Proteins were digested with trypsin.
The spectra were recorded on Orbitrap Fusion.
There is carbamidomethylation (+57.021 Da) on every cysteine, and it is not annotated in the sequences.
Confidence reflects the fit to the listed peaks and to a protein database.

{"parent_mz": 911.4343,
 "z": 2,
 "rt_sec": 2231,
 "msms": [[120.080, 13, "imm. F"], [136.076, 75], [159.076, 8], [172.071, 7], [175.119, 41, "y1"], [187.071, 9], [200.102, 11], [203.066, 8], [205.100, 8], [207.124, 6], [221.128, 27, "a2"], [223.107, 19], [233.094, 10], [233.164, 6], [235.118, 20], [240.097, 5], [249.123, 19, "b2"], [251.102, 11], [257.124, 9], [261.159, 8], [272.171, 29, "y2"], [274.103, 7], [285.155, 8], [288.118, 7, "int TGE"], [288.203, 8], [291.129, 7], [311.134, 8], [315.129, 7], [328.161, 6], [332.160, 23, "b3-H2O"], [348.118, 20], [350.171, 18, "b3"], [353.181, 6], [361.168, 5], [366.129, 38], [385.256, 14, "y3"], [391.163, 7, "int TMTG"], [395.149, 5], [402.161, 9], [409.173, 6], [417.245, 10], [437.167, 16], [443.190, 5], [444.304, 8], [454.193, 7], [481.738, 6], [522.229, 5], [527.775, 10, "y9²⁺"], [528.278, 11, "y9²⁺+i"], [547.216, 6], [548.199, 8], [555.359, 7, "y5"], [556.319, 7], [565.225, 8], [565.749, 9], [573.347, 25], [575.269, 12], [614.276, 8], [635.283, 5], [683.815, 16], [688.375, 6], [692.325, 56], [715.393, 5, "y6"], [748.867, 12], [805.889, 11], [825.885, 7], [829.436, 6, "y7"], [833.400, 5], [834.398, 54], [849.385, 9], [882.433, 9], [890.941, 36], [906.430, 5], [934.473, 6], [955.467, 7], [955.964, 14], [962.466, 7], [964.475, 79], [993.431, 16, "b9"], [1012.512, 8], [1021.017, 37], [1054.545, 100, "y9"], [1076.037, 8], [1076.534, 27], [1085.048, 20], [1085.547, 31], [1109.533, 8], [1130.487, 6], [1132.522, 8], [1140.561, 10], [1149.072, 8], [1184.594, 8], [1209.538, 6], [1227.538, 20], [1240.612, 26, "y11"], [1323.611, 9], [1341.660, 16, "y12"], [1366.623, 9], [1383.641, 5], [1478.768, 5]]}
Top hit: TFTMTGEPQNCGILPR
Estimated probability: 0.99
Modified residues: only the fixed ones
Chemical formula: C77H124N22O25S2
Calculated monoisotopic mass: 1820.8549 Da
Precursor mass error: -0.5 ppm
Matched intensity: 27%
Backbone bonds with an ion: 11 of 15
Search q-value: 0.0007
Neutral mass: 1820.854 Da